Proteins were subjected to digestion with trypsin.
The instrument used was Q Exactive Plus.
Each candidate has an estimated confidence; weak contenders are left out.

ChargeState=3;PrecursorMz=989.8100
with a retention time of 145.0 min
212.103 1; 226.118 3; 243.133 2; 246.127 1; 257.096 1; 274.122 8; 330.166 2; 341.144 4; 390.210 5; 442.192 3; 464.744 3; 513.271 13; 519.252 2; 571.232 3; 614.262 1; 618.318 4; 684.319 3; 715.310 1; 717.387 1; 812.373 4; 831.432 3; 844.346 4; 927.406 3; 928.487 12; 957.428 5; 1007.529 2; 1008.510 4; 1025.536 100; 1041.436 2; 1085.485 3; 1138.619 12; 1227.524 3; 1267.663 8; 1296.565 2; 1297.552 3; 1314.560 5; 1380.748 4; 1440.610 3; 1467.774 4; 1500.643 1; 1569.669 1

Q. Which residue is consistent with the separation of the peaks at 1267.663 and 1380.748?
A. A residue mass of 113.084, that of leucine or isoleucine (L/I), matches the observed gap of 113.085.

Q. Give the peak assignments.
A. internal PN = 212.103, internal PQ = 226.118, internal EL = 243.133, a2 = 246.127, b2 = 274.122, internal SLE = 330.166, internal PQD = 341.144, y4 = 390.210, internal PQDT = 442.192, y9^2 = 464.744, y10^2 = 513.271, y5 = 519.252, internal PQDTE = 571.232, b5 = 614.262, y6 = 618.318, internal PQDTEL = 684.319, b6 = 715.310, y7 = 717.387, y8 = 831.432, b7 = 844.346, y9 = 928.487, b8 = 957.428, y10-H2O = 1007.529, y10-NH3 = 1008.510, y10 = 1025.536, b9 = 1085.485, y11 = 1138.619, y12 = 1267.663, b11-H2O = 1296.565, b11 = 1314.560, y13 = 1380.748, y14 = 1467.774, b12 = 1500.643, b13-H2O = 1569.669

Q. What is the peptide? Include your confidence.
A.
- LC(+57.02)PQDTELQDNWSLELPPNVVEGSAR	0.99

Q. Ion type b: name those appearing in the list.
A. b2, b5, b6, b7, b8, b9, b11 and b12.

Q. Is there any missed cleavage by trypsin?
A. Missed sites: 0.

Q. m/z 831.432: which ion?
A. The peak at m/z 831.432 belongs to y8, i.e. the last 8 residues (NVVEGSAR), charge 1+.

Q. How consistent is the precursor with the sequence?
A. The error is +0.1 ppm relative to the theoretical m/z of 989.8099.